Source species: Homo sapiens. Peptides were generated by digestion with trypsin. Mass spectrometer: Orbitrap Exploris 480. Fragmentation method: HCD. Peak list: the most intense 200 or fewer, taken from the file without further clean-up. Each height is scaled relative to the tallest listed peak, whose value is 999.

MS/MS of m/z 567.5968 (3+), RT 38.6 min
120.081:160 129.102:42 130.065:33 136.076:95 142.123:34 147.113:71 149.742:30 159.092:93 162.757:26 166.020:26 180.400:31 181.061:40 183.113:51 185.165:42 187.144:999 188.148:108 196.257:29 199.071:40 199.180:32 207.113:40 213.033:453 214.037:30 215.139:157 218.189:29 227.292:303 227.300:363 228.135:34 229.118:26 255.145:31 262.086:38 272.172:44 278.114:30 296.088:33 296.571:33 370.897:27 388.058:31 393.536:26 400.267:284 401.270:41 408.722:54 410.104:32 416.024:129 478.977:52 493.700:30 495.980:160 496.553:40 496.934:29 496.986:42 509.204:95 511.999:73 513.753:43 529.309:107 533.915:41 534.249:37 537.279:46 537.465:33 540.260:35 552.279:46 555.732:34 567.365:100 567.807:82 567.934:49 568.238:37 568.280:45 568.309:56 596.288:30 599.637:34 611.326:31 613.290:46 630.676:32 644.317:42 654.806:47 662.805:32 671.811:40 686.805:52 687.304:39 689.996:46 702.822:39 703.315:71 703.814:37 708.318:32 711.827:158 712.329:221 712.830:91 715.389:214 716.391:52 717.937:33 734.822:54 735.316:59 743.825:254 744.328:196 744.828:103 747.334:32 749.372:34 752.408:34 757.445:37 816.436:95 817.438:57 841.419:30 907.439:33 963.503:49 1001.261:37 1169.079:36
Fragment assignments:
  187.144 a2
  400.267 y3
  743.825 y11++
  712.329 y11-CH4SO++ 13C
  715.389 y5
  744.328 y11++ 13C
  120.081 immonium F
  711.827 y11-CH4SO++
  215.139 b2
  188.148 a2 13C
  529.309 y4
  744.828 y11++ 13C2
  816.436 y6
  159.092 immonium W
  712.830 y11-CH4SO++ 13C2
  147.113 y1
  735.316 y11-NH3++
  817.438 y6 13C
  734.822 y11-H2O++
  408.722 y6++
  716.391 y5 13C
  686.805 y10++
  963.503 y7
  654.806 y10-CH4SO++
  613.290 y9++
  129.102 y1-H2O
  533.915 y12+++
  401.270 y3 13C
  687.304 y10++ 13C
  534.249 y12+++ 13C
  410.104 int M[+15.9949]DM[+15.9949]
Likeliest peptide: TLNM[+15.9949]DM[+15.9949]FTWEPRK (prob. 0.99)
Error: -0.7 ppm; Intensity explained: 49%; Backbone bonds with an ion: 10 of 12; Organism: Homo sapiens; Precursor neutral mass: 1699.769 Da; Order not shown by the fragments: D5-M6, P11-R12